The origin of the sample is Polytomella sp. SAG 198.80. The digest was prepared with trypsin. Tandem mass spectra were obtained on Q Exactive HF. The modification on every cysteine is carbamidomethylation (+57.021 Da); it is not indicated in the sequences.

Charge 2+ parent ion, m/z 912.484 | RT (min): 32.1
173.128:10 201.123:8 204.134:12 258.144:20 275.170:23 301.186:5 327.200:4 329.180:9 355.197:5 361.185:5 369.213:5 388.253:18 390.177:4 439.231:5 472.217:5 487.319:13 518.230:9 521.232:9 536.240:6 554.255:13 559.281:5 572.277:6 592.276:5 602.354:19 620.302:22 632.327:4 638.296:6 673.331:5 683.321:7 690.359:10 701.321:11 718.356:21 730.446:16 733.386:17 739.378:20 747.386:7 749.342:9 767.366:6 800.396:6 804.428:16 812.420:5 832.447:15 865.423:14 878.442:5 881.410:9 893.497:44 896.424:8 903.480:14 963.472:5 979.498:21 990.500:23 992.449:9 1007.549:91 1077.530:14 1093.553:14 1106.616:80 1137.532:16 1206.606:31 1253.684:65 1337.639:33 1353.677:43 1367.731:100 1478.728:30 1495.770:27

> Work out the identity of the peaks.
173.128 is a2, 201.123 is b2, 204.134 is y2, 258.144 is b3, 275.170 is y3, 301.186 is a4, 329.180 is b4, 361.185 is int NFV, 388.253 is y4, 390.177 is int QNF, 439.231 is b5-H2O, 487.319 is y5, 521.232 is int NYKD, 554.255 is b6-NH3, 602.354 is y6, 690.359 is a7, 701.321 is b7-NH3, 718.356 is b7, 730.446 is y7, 800.396 is b8-NH3, 812.420 is y15²⁺, 893.497 is y8, 903.480 is prec-H2O²⁺, 1007.549 is y9, 1106.616 is y10, 1253.684 is y11, 1337.639 is b12, 1367.731 is y12, 1495.770 is y13

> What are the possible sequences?
SLGAQNFVNYKDVIAGK
ID confidence: 0.99

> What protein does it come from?
Alcohol dehydrogenase-like C-terminal domain-containing protein (PPAR00522_LOCUS15429, A0A7S0V6N0, Polytomella parva), residues 29 to 45.

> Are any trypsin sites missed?
The enzyme failed to cut after K11, giving a count of 1.